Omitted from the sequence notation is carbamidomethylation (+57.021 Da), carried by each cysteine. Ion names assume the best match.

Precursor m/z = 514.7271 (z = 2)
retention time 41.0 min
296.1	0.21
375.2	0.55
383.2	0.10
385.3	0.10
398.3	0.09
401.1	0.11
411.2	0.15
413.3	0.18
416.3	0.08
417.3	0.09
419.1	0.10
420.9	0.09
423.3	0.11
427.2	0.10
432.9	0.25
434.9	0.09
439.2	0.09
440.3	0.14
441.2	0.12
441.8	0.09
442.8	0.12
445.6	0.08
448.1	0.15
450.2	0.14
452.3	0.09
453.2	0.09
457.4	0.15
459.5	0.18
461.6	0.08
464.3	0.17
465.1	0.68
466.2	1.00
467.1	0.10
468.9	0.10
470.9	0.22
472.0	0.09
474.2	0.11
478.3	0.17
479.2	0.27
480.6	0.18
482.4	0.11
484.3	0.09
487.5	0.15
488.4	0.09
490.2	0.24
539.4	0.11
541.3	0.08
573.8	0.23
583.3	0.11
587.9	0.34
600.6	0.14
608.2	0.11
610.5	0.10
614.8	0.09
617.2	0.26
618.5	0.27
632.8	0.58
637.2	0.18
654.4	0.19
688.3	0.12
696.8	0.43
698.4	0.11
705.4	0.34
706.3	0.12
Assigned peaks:
375.2,y3
490.2,y4
705.4,y6
411.2,b3
654.4,b5
637.2,b5-NH3
296.1,a2
383.2,a3
706.3,y6 iso1
Match: CYSKDARE 99%
Elemental formula: C41H65N13O16S | Precursor mass error: +0.3 ppm | Share of listed intensity explained: 18% | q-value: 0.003 | Taxon: Schizosaccharomyces pombe | Precursor neutral mass: 1027.440 Da | Termini: one end was not made by the enzyme | Stretches of unproven order: C1-Y2, A6-E8

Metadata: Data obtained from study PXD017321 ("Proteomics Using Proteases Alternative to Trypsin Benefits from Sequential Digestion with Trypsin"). Species sampled: Schizosaccharomyces pombe OY26. Sample conditions: strain: oy26; material: whole cell lysate; extract: in-gel digest with GluC. Digested with Glu-C. Instrument used: LTQ Orbitrap Elite. Fragmentation used: CID. Fragment m/z values are accurate only to about 0.5.